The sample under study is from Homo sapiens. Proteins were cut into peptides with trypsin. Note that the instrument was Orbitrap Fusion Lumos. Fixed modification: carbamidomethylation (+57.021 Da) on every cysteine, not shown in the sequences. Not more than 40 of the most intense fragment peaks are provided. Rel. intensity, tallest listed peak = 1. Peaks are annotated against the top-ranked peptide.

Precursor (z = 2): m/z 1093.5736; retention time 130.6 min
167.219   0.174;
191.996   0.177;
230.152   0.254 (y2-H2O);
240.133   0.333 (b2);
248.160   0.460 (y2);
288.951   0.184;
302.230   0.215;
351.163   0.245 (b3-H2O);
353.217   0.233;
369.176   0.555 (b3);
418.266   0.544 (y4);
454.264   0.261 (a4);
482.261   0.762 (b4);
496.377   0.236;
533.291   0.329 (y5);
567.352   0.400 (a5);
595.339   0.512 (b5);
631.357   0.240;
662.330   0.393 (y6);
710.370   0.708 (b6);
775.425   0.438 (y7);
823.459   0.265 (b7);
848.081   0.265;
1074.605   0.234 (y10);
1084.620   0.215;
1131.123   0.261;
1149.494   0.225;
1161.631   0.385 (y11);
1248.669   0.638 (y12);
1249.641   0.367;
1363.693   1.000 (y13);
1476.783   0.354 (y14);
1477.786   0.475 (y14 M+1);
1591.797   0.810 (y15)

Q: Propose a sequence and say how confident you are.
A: [Gln->pyro-Glu]-QKELLDIDSSSVILEDGITK
Posterior probability: 99%

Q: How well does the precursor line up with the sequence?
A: The expected m/z is 1093.5756, making the error -1.8 ppm.

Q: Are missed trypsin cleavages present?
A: 1 missed, following K2.

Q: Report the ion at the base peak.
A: Ion: y13. m/z: 1363.693. Corresponds to the last 13 residues (DSSSVILEDGITK), charge 1+.